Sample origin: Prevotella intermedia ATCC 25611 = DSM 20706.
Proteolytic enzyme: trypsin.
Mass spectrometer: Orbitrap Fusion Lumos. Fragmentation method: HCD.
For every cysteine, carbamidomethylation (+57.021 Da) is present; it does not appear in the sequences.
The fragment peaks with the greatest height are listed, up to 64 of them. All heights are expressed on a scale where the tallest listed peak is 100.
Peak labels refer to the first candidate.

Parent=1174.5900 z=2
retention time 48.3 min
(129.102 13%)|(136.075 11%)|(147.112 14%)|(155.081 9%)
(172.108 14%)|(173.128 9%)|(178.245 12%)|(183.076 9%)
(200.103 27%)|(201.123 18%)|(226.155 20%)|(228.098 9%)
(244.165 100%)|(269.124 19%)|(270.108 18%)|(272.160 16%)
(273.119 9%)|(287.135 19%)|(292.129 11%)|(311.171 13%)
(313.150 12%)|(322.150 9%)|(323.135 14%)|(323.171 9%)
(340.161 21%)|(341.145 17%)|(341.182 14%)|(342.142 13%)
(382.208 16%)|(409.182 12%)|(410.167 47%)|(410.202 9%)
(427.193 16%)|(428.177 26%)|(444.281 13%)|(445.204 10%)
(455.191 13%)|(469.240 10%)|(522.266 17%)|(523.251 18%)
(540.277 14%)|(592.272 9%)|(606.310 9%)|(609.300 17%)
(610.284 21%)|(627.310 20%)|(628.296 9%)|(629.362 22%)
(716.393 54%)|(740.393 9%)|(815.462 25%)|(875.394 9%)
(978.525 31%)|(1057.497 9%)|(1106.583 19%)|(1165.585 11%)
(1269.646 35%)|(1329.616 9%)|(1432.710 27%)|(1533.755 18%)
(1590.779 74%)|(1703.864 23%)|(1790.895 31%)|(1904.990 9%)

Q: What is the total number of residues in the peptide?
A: 22 residues.

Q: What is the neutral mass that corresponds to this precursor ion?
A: 2347.165 Da, where the mass equals 2 times (m/z − 1.00728).

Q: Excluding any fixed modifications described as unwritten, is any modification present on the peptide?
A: No, none to report.

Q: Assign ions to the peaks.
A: [(147.112, "y1"), (244.165, "y2"), (444.281, "y4"), (629.362, "y6"), (716.393, "y7"), (815.462, "y8"), (978.525, "y9"), (1106.583, "y10"), (1269.646, "y11"), (1432.710, "y12"), (1533.755, "y13"), (1590.779, "y14"), (1703.864, "y15"), (1790.895, "y16"), (200.103, "b2"), (287.135, "b3"), (445.204, "b5"), (129.102, "y1-H2O"), (226.155, "y2-H2O"), (183.076, "b2-NH3"), (269.124, "b3-H2O"), (270.108, "b3-NH3"), (340.161, "b4-H2O"), (341.145, "b4-NH3"), (427.193, "b5-H2O"), (428.177, "b5-NH3"), (540.277, "b6-H2O"), (627.310, "b7-H2O"), (628.296, "b7-NH3"), (740.393, "b8-H2O"), (172.108, "a2"), (1165.585, "parent-H2O++"), (173.128, "internal-SL-CO"), (201.123, "internal-SL"), (272.160, "internal-ASL"), (273.119, "internal-SGQ"), (292.129, "internal-YQ"), (455.191, "internal-YYQ"), (136.075, "Y immonium")]

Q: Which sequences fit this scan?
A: {"QASASLSLGTYYQYVSGQSIPK": 0.99}

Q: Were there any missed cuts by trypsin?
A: It has none.

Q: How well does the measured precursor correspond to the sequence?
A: Computed m/z 1174.5921, giving -1.8 ppm error.

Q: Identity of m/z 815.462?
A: Ion: y8. m/z: 815.462. Corresponds to the last 8 residues (VSGQSIPK), charge 1+.

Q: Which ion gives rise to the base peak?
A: The ion at m/z 244.165 is y2, corresponding to the last 2 residues (PK), charge 1+.